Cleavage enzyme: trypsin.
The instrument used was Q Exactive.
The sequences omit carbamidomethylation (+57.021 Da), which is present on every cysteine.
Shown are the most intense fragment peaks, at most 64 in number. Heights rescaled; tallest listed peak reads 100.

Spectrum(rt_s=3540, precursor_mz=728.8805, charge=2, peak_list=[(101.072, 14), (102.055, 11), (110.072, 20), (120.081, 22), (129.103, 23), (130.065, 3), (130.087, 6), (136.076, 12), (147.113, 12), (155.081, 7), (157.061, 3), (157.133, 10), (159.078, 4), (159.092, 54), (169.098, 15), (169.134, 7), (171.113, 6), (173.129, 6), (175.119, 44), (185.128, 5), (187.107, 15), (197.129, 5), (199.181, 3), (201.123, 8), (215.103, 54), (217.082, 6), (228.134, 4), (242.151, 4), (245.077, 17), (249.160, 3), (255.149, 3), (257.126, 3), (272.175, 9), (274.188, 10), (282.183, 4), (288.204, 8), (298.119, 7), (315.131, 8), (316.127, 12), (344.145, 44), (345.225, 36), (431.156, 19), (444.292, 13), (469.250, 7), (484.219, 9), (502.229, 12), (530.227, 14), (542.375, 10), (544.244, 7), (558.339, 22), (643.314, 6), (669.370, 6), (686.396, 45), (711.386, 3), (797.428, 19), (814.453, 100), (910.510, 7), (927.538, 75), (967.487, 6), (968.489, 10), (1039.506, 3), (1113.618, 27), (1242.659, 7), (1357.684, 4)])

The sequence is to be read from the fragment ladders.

The 2+ precursor at m/z 728.8805 corresponds to a neutral mass of 1455.746 Da.

In the y series, reading runs from the C-terminus and begins at water plus a proton (19.018):
y1 175.119: +156.101 = R
y2 288.204: +113.085 = L/I
y3 345.225: +57.021 = G
y4 444.292: +99.067 = V
y5 558.339: +114.047 = N
y6 686.396: +128.057 = Q
y7 814.453: +128.057 = Q
y8 927.538: +113.085 = L/I
y9 1113.618: +186.080 = W
y10 1242.659: +129.041 = E
y11 1357.684: +115.025 = D
Difference between MH+ and the last y ion: 99.07 = V

b ladder from the N-terminus, baseline proton = 1.007:
b2 215.103: +214.096 = perhaps D + V (order unknown)
b3 344.145: +129.042 = E
b4 530.227: +186.082 = W
b5 643.314: +113.087 = L/I

The peptide comes out as VDEWLQQNVGIR, calculated mass 1455.747 Da. The mass differences alone cannot distinguish L from I.

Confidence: 0.99
Ion assignments:
101.07 → Imm-Q
102.06 → Imm-E
159.09 → Imm-W
171.11 → int GI
175.12 → y1
187.11 → a2
215.10 → b2
217.08 → int DE-CO
242.15 → int LQ
245.08 → int DE
257.13 → int QQ
288.20 → y2
298.12 → int EW-H2O
316.13 → int EW
344.15 → b3
345.23 → y3
431.16 → int DEW
444.29 → y4
502.23 → a4
530.23 → b4
544.24 → int DEWL
558.34 → y5
643.31 → b5
669.37 → y6-NH3
686.40 → y6
797.43 → y7-NH3
814.45 → y7
910.51 → y8-NH3
927.54 → y8
1113.62 → y9
1242.66 → y10
1357.68 → y11